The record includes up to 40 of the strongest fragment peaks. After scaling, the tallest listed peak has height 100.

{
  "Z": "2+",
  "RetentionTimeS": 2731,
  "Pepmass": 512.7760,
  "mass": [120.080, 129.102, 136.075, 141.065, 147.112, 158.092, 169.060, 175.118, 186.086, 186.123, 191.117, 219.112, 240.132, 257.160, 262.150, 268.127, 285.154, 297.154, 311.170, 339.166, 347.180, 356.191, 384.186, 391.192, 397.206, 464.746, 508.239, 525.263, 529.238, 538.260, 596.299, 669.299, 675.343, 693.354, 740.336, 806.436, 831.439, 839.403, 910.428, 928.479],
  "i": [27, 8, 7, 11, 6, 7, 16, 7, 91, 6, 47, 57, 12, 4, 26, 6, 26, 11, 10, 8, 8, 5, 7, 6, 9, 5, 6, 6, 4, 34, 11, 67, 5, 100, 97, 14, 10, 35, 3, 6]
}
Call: AFIPAQSYK
Posterior probability: 99%
PTMs: none
Error: -1.4 ppm
Intensity explained: 40%
Bond coverage: 6 of 8
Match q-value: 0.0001
Species: Vibrio cholerae
Measured neutral mass: 1023.537 Da
Stretches of unproven order: A1-F2, S7-Y8
Fragment annotation: F immonium = 120.080 | y1-H2O = 129.102 | Y immonium = 136.075 | y1 = 147.112 | a2 = 191.117 | b2 = 219.112 | int PAQ = 297.154 | y6++ = 347.180 | int PAQS = 384.186 | y3 = 397.206 | y4-NH3 = 508.239 | y4 = 525.263 | y5 = 596.299 | y6-H2O = 675.343 | y6 = 693.354 | y7 = 806.436

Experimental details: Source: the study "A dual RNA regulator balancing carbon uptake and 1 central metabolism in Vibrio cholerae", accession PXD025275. Taxonomy: Vibrio cholerae O1 biovar El Tor str. N16961. The sample: material: cell lysate immunoprecipitate; genotype: wild type with SPA-tagged vcdP over-expression plasmid; treatment: anti-FLAG pull-down; medium: LB; time: mid-log phase. enzyme=trypsin. Fragmentation by HCD; spectra measured on Q Exactive Plus.